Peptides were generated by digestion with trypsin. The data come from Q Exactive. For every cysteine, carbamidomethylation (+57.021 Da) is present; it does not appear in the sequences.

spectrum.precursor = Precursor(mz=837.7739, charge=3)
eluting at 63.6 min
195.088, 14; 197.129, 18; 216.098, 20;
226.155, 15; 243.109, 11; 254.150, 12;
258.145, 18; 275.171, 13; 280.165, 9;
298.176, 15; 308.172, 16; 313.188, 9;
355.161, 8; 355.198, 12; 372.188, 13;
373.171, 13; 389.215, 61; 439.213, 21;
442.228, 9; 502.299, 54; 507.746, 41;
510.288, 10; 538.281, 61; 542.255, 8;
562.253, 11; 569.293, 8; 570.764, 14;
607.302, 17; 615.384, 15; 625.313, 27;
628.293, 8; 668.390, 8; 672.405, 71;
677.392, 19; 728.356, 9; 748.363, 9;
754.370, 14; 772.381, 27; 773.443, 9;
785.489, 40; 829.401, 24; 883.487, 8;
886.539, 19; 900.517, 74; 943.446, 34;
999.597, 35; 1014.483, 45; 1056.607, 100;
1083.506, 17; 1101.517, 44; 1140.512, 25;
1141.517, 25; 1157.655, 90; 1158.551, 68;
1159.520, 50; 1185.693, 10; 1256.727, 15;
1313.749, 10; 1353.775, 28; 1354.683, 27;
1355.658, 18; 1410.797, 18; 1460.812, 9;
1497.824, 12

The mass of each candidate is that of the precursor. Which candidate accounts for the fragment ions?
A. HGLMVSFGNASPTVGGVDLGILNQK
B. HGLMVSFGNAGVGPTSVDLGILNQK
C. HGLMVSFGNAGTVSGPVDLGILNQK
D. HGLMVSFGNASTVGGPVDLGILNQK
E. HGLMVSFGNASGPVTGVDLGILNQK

HGLMVSFGNASGPVTGVDLGILNQK, listed as E.

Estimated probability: 0.99
Peaks accounted for: 195.088 is b2, 197.129 is internal-PV, 216.098 is internal-ASG, 243.109 is internal-NQ, 254.150 is internal-GPV, 258.145 is y2-17, 275.171 is y2, 280.165 is internal-PVT-18, 298.176 is internal-PVT, 308.172 is b3, 355.198 is internal-GPVT, 372.188 is y3-17, 373.171 is internal-TGVD, 389.215 is y3, 439.213 is b4, 502.299 is y4, 507.746 is b10(2+), 510.288 is a5, 538.281 is b5, 542.255 is b11-18(2+), 569.293 is internal-PVTGVD, 570.764 is b12-18(2+), 607.302 is b6-18, 615.384 is y5, 625.313 is b6, 628.293 is b13(2+), 668.390 is y13-18(2+), 672.405 is y6, 677.392 is y13(2+), 728.356 is b15(2+), 754.370 is b7-18, 772.381 is b7, 785.489 is y7, 829.401 is b8, 883.487 is y8-17, 900.517 is y8, 943.446 is b9, 1014.483 is b10, 1056.607 is y10, 1083.506 is b11-18, 1101.517 is b11, 1141.517 is b12-17, 1157.655 is y11, 1256.727 is y12, 1353.775 is y13, 1410.797 is y14, 1497.824 is y15